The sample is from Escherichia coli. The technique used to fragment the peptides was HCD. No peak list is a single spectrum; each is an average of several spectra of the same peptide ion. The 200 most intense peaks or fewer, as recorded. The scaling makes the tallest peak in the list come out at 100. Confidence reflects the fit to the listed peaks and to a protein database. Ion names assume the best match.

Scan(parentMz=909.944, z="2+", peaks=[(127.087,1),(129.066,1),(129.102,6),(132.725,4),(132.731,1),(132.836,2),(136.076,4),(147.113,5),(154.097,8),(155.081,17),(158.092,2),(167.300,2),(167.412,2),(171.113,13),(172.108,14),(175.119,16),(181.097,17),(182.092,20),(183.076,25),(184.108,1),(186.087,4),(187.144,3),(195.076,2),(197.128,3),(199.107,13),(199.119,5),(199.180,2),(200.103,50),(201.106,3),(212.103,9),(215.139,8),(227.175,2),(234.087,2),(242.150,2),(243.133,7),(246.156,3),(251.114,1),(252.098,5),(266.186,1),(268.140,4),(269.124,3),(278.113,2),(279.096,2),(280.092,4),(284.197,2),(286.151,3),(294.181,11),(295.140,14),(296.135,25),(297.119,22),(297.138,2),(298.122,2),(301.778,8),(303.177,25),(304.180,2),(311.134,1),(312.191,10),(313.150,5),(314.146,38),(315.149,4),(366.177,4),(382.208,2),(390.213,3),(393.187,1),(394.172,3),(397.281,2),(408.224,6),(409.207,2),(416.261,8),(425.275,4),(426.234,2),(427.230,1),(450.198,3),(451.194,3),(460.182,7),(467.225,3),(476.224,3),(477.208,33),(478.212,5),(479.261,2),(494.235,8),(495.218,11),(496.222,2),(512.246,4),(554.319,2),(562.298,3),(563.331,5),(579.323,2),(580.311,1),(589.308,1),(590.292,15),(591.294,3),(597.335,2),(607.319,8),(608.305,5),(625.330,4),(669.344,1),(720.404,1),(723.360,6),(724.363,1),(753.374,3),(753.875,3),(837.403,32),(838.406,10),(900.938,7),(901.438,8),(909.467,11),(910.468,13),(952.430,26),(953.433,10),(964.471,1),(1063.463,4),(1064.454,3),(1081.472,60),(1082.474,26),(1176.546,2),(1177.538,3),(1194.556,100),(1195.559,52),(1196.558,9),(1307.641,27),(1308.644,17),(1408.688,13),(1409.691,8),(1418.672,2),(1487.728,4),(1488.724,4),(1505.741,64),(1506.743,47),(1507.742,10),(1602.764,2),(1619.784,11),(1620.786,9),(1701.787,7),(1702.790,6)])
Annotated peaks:
175.119: y1+ +R
246.156: y2+ +A
303.177: y3+ +G
416.261: y4+ +I
563.331: y5+ +F
723.360: y6+ +C[+57.0215]
837.403: y7+ +N
952.430: y8+ +D
1081.472: y9+ +E
1194.556: y10+ +I
1307.641: y11+ +I
1408.688: y12+ +T
1505.741: y13+ +P
753.374: y13++
1619.784: y14+ +N
200.103: b2+ +QA
314.146: b3+ +N
512.246: b5+ +PT
625.330: b6+ +I
158.092: y1-NH3+
1063.463: y9-H2O+
1176.546: y10-H2O+
1177.538: y10-NH3+
1487.728: y13-H2O+
1488.724: y13-NH3+
1602.764: y14-NH3+
182.092: b2-H2O+
183.076: b2-NH3+
296.135: b3-H2O+
297.119: b3-NH3+
393.187: b4-H2O+
394.172: b4-NH3+
494.235: b5-H2O+
495.218: b5-NH3+
607.319: b6-H2O+
608.305: b6-NH3+
720.404: b7-H2O+
964.471: b9-H2O+
172.108: a2+
286.151: a3+
597.335: a6+
900.938: precursor-H2O++
129.066: int(GA)
171.113: int(IG)
181.097: int(PT-H2O)
184.108: int(NP-CO)
186.087: int(AN)
187.144: int(TI-CO)
197.128: int(TI-H2O)
199.107: int(PT)
199.180: int(II-CO)
212.103: int(NP)
215.139: int(TI)
227.175: int(II)
242.150: int(IGA)
243.133: int(IE)
294.181: int(PTI-H2O)
295.140: int(NPT-H2O)
312.191: int(PTI)
313.150: int(NPT)
425.275: int(PTII)
426.234: int(NPTI)
478.212: int(C[+57.0215]FIG)
554.319: int(PTIIE)
669.344: int(PTIIED)
201.106: b2+ 13C
297.138: b3-H2O+ 13C
298.122: b3-NH3+ 13C
304.180: y3+ 13C
315.149: b3+ 13C
427.230: int(NPTI) 13C
496.222: b5-NH3+ 13C
724.363: y6+ 13C
753.875: y13++ 13C
838.406: y7+ 13C
901.438: precursor-H2O++ 13C
953.433: y8+ 13C
1064.454: y9-H2O+ 13C
1082.474: y9+ 13C
1195.559: y10+ 13C
1196.558: y10+ 13C2
1308.644: y11+ 13C
1409.691: y12+ 13C
1506.743: y13+ 13C
1507.742: y13+ 13C2
1620.786: y14+ 13C
Candidate sequences:
  QANPTIIEDNC[+57.0215]FIGAR, 99%
Modifications: carbamidomethylation on C11
Formula: C77H123N23O26S
Monoisotopic mass: 1817.8730 Da
Explained intensity: 82%
Bond coverage: 14 of 15
Protein: 2,3,4,5-tetrahydropyridine-2,6-dicarboxylate N-succinyltransferase (dapD, P0A9D8)
Position in protein: 172-187